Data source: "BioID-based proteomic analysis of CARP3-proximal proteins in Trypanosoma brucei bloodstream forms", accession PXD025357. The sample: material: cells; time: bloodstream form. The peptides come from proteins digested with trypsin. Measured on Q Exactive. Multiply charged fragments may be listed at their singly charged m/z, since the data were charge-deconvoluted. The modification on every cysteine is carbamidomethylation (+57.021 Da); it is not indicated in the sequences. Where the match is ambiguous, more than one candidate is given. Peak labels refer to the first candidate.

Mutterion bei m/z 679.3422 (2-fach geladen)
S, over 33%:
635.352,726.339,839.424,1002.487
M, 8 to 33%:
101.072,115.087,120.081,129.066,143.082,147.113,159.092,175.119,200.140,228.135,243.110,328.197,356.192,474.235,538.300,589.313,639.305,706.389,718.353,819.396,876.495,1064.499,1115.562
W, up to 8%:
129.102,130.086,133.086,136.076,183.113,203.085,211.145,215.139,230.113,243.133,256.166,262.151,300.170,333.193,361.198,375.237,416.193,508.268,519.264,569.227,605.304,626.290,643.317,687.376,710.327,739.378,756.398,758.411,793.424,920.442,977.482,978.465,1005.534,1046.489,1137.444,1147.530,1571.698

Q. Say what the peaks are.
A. y1+ (175.12) | y2+ (361.20) | y3+ (508.27) | y4+ (639.31) | y5+ (726.34) | y6+ (839.42) | y7+ (1002.49) | y8+ (1115.56) | b2+ (129.07) | b3+ (243.11) | b4+ (356.19) | b5+ (519.26) | a2+ (101.07) | a4+ (328.20) | int NL-CO (200.14) | int NL (228.14) | immonium F (120.08) | immonium Y (136.08) | immonium W (159.09)

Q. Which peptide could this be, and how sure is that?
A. GANLYLSMFWR 99%